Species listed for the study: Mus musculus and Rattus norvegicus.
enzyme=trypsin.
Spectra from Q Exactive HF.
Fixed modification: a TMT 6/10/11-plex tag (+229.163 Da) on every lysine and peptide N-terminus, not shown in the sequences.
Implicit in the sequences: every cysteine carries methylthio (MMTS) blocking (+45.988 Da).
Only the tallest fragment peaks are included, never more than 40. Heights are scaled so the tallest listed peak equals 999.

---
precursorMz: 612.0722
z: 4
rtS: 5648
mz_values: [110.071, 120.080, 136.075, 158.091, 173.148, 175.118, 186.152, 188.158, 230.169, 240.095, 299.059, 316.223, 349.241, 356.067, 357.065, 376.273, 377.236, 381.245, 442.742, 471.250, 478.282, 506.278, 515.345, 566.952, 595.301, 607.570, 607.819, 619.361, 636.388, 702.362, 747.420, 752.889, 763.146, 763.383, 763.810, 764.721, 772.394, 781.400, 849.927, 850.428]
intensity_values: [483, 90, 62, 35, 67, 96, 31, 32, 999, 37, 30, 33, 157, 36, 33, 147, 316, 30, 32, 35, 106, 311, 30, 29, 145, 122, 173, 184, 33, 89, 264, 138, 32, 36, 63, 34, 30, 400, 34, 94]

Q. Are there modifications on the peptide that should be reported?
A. The answer is no.

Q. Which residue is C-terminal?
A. Lysine (K)

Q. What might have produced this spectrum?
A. FELQHGTEEQQEEVRK
Match probability: 99%
Alternative assignments: nothing close

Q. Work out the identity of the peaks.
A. 230.17 -> intact tag, 110.07 -> immonium H, 781.40 -> y11++, 377.24 -> b1, 506.28 -> b2, 747.42 -> b4, 619.36 -> b3, 607.82 -> prec-NH3++++, 349.24 -> a1, 376.27 -> y1, 752.89 -> y10++, 607.57 -> prec-H2O++++, 478.28 -> a2, 120.08 -> immonium F, 702.36 -> y9++, 471.25 -> b6++, 849.93 -> y12++, 316.22 -> y3++, 442.74 -> b5++, 772.39 -> y11-H2O++, 515.35 -> y2-NH3, 566.95 -> y12+++

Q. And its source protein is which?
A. Pre-mRNA-processing factor 6 (Prpf6, Q91YR7, Mus musculus), residues 884 to 899 (not unique: other genes encoding it, 2).

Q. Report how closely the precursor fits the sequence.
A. theoretical_mz=612.0748; error=-4.3 ppm.